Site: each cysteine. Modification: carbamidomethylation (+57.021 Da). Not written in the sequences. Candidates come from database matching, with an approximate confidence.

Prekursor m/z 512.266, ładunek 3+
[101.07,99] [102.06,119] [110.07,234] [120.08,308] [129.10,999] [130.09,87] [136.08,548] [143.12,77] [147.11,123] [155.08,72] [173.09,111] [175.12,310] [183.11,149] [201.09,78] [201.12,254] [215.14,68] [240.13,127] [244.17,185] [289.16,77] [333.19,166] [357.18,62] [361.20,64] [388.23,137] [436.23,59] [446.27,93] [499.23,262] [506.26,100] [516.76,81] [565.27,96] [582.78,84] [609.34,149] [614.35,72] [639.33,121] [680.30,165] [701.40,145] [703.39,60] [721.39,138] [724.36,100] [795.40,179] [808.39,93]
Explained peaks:
y(1) +R: 175.12
y(2) +N: 289.16
y(3) +F: 436.23
y(4) +E: 565.27
y(5) +D: 680.30
y(6) +K: 808.39
y(9)²⁺ +DQL: 582.78
y(10)²⁺ +L: 639.33
y(8)-NH3²⁺: 516.76
b(2)-H2O: 240.13
a(1): 102.06
parent-H2O³⁺: 506.26
LDQ internal: 357.18
immonium Q: 101.07
immonium F: 120.08
Proposed sequence: EKLDQLKDEFNR
Reliability: high, 99%
Modified residues: none
Calculated mass: 1533.7787 Da
Intensity explained: 29%
Bonds covered: 8 of 11
Measured neutral mass: 1533.776 Da

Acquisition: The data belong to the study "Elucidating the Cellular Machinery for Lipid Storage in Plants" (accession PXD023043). Sample from Nicotiana benthamiana. Recorded for this sample: material: leaf GFP affinity capture eluate; extract: GFP-Trap pull-down, in-gel trypsin digest. Digestion enzyme: trypsin. The data come from Q Exactive.